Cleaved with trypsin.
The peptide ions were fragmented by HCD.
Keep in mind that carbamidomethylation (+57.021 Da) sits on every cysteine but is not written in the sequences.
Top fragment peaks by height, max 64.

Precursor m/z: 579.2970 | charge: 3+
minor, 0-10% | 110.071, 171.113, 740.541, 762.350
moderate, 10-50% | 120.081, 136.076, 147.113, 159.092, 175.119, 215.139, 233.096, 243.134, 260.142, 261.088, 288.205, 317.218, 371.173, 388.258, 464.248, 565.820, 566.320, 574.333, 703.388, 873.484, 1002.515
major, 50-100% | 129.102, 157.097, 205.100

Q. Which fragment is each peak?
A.
y1 +K: 147.11
y3 +GL: 317.22
y4 +A: 388.26
y5 +W: 574.33
y6 +E: 703.39
y8 +GL: 873.48
y9 +E: 1002.52
y10²⁺ +K: 565.82
b2 +TM: 233.10
y1-H2O: 129.10
a2: 205.10
imm(W): 159.09
y10²⁺ isotope: 566.32

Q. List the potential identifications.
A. TMELMKEGLEWAGLK, near certain, 99%

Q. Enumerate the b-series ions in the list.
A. b2.

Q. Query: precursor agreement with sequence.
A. We calculate m/z 579.2968, so the error is +0.4 ppm.

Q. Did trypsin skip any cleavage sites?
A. Yes, 1: after K6.

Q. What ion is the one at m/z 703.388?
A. Ion y6 is the peak at m/z 703.388: the last 6 residues (EWAGLK), charge 1+.